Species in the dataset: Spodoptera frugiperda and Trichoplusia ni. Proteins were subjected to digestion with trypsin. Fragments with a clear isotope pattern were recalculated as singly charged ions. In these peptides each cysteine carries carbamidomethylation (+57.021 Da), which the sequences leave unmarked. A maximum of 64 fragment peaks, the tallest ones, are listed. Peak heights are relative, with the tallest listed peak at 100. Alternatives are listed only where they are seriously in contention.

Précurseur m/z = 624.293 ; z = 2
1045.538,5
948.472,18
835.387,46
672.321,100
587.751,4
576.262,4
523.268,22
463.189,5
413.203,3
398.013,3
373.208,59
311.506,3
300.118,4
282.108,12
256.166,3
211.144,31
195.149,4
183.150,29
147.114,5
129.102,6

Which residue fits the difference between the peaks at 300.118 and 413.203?
Peak-to-peak difference 113.085; matches leucine or isoleucine (L/I), residue mass 113.084.

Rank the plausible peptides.
N[Deamidated]SPLYPSDPEK (0.98)

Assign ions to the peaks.
mz,ion
129.102,y1-H2O
147.114,y1
183.150,int PL-CO
211.144,int PL
282.108,b3-H2O
300.118,b3
373.208,y3
413.203,b4
523.268,y9^2
576.262,b5
672.321,y6
835.387,y7
948.472,y8
1045.538,y9

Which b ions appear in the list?
b3, b4 and b5.